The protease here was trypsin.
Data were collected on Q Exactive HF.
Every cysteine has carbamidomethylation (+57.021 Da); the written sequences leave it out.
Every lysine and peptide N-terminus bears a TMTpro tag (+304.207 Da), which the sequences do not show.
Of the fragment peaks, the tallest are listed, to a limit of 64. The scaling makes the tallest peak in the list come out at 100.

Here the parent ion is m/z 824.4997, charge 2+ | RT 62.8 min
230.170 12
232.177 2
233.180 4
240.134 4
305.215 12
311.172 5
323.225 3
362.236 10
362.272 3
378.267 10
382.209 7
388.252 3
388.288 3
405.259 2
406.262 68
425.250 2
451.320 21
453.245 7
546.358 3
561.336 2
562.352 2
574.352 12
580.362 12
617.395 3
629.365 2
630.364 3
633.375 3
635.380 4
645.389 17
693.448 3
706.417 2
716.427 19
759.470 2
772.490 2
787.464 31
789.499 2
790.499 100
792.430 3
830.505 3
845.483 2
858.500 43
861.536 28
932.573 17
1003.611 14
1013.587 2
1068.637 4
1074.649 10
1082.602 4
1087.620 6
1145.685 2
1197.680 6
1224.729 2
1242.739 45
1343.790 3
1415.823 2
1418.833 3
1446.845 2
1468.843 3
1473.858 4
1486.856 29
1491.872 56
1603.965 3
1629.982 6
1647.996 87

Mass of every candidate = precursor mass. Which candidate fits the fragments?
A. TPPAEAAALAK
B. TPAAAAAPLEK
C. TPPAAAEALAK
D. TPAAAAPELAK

B. Compare the matched b and y ions: 5 for A, 18 for B, 5 for C and 13 for D.

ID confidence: 0.99
Peak annotations:
internal PAA 240.134
whole tag 305.215
internal PAAA 311.172
a(1) 378.267
internal PAAAA 382.209
b(1) 406.262
y(1) 451.320
internal PAAAAA 453.245
a(3) 546.358
y(2)-18 562.352
b(3) 574.352
y(2) 580.362
a(4) 617.395
b(4) 645.389
y(3) 693.448
b(5) 716.427
a(6) 759.470
y(4)-18 772.490
b(6) 787.464
y(4) 790.499
a(7) 830.505
b(7) 858.500
y(5) 861.536
y(6) 932.573
y(7) 1003.611
b(9) 1068.637
y(8) 1074.649
y(9) 1145.685
b(10) 1197.680
y(10)-18 1224.729
y(10) 1242.739
p 1647.996